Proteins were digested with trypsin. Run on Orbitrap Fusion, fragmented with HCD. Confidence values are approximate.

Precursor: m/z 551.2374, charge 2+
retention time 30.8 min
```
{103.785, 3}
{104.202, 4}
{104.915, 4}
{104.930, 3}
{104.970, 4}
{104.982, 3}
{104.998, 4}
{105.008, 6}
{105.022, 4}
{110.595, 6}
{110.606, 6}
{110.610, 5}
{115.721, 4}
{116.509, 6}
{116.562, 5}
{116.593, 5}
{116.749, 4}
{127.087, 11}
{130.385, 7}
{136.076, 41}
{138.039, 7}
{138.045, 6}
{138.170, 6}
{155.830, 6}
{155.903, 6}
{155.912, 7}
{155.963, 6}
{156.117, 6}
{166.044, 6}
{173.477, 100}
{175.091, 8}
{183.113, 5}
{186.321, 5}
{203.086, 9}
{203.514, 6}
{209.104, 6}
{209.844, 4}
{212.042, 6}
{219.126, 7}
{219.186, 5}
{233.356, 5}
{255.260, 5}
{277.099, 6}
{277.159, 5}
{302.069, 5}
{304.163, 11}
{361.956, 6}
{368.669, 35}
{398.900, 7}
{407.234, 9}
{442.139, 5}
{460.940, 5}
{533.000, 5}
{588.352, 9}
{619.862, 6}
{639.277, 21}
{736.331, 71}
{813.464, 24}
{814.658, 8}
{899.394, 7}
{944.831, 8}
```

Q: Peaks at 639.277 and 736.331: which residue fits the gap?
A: Gap: 97.054 | Match: proline (P) | Residue mass: 97.053

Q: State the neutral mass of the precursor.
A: 1100.460 Da, i.e. (m/z − 1.00728) × 2.

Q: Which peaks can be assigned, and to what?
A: 136.076 [Imm-Y] | 175.091 [a2] | 203.086 [b2] | 304.163 [y2] | 368.669 [y6++] | 639.277 [y5] | 736.331 [y6] | 899.394 [y7]

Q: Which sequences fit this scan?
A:
1. AMYPGYDER | very strong

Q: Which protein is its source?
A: Glycosyl transferase, group 2 family protein (DVU_0076, Q72FY7), residues 254 to 262.

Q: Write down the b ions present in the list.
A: b2.